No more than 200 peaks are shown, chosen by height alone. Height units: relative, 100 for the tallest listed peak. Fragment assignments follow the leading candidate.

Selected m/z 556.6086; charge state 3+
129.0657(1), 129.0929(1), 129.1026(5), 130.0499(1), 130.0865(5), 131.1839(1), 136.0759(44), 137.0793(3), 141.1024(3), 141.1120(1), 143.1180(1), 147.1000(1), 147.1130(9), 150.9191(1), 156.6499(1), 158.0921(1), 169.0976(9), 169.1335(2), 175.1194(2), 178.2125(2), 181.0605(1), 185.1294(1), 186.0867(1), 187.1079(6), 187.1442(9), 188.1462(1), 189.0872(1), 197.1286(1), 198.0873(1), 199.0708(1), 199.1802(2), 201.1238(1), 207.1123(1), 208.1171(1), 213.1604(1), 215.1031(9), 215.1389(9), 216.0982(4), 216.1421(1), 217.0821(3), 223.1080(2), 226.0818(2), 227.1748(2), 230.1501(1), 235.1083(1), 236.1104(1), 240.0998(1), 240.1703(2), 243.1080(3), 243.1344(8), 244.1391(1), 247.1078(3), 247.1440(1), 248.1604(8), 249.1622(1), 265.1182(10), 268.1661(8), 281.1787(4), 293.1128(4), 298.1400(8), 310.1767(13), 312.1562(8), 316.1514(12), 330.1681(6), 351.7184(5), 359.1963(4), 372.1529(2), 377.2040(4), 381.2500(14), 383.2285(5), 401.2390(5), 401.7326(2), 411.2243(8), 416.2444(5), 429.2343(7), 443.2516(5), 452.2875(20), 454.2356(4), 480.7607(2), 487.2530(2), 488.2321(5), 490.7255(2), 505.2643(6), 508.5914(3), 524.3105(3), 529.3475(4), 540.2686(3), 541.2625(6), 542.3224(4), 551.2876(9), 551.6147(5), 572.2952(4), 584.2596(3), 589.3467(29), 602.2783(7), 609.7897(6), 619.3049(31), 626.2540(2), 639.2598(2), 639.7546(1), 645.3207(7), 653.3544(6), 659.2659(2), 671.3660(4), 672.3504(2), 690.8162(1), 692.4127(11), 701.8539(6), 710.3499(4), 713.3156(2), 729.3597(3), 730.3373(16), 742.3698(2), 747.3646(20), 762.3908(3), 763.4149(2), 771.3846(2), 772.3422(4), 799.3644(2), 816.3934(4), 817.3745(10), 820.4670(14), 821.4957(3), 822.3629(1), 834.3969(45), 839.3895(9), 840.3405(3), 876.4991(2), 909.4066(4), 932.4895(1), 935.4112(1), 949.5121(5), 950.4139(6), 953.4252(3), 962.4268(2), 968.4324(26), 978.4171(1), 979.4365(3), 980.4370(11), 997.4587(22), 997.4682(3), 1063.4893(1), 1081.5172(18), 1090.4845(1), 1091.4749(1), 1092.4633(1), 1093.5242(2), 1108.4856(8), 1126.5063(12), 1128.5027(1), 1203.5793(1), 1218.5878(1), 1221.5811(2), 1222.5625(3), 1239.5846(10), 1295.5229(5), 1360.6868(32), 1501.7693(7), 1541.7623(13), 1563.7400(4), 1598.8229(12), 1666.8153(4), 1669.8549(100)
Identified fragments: y(1) 147.1130, y(2) 248.1604, y(3) 377.2040, y(4) 505.2643, y(5) 619.3049, y(6) 747.3646, y(7) 834.3969, y(8) 997.4587, y(9) 1126.5063, y(10) 1239.5846, b(2) 215.1031, b(3) 316.1514, b(4) 429.2343, b(5) 542.3224, b(6) 671.3660, y(1)-H2O 129.1026, y(1)-NH3 130.0865, y(2)-H2O 230.1501, y(3)-H2O 359.1963, y(4)-H2O 487.2530, y(4)-NH3 488.2321, y(5)-NH3 602.2783, y(6)-H2O 729.3597, y(6)-NH3 730.3373, y(7)-H2O 816.3934, y(7)-NH3 817.3745, y(8)-NH3 980.4370, y(8)-NH3 2+ 490.7255, y(9)-H2O 1108.4856, y(10)-H2O 1221.5811, y(10)-NH3 1222.5625, b(3)-H2O 298.1400, b(4)-H2O 411.2243, b(5)-H2O 524.3105, b(6)-H2O 653.3544, a(2) 187.1079, a(4) 401.2390, DTI-H2O internal 312.1562, DTI internal 330.1681, NQE internal 372.1529, DTIL internal 443.2516, imm. Y 136.0759, imm. Y isotope 137.0793, y(2) isotope 249.1622
Sequence: VDTILEYSQNQETK
Confidence: 99%
Competing matches: none
Chemical formula: C71H114N18O28; Precursor error: -0.6 ppm; Share of listed intensity explained: 40%; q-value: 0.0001; Order taken from the database: V1-D2

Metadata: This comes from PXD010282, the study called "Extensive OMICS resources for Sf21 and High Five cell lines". The study's record names Spodoptera frugiperda and Trichoplusia ni. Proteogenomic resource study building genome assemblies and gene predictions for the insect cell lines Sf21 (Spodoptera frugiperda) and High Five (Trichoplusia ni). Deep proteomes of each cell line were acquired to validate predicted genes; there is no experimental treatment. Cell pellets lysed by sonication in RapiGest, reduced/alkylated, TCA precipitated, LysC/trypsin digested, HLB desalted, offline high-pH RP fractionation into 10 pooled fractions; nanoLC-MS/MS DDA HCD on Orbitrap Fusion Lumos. The sample: strain: High Five; material: cells; extract: tryptic peptides, high pH reversed-phase prefractionated; method: MaxQuant Andromeda peak list, HCD FTMS. Digest: trypsin. The peak lists were processed by MaxQuant, which moves fragments of known charge to their 1+ m/z.